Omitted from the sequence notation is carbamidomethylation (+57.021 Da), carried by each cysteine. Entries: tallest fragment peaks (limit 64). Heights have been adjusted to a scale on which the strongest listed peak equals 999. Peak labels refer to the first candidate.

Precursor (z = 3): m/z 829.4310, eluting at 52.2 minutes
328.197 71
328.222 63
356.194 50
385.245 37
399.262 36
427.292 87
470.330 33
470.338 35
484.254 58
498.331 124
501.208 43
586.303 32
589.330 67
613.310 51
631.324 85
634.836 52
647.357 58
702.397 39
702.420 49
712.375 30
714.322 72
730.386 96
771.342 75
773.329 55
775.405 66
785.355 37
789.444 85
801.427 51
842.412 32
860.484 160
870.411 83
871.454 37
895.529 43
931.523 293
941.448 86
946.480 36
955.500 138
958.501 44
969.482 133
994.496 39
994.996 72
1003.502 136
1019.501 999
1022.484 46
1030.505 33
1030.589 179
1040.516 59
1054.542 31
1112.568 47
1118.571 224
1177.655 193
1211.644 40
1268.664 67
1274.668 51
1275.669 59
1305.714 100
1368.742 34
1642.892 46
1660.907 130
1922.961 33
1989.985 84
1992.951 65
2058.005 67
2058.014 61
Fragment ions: 647.357 [y5] | 775.405 [y6 +Q] | 1019.501 [y8 +PM(ox)] | 1118.571 [y9 +V] | 1274.668 [y11 +GV] | 994.496 [y18^2] | 328.222 [b3 +TLI] | 427.292 [b4 +V] | 498.331 [b5 +A] | 895.529 [b9] | 1112.568 [b11 +GC] | 1211.644 [b12 +V] | 1268.664 [b13 +G] | 955.500 [y8-CH4SO] | 994.996 [y18^2+i] | 1275.669 [y11+i]
Possible identities:
#1 TLIVAPQTAGCVGVVPM(ox)QCLQVK picked at isotope +1 - 0.85
PTMs: oxidation on M17 | Calculated monoisotopic mass: 2484.2903 Da | Backbone bonds with an ion: 11 of 22 | Source protein: DUF4377 domain-containing protein (D1632_09285, A0A3M7LDV6) | Protein positions: 41-63 | Species: Chryseobacterium nematophagum | Order taken from the database: T1-I3, P6-A9, G10-C11, P16-M17, C19-K23

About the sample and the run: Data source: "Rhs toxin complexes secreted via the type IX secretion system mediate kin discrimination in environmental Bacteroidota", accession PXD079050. Sampled organism(s): Chryseobacterium nematophagum. Digested with trypsin. Run on timsTOF HT.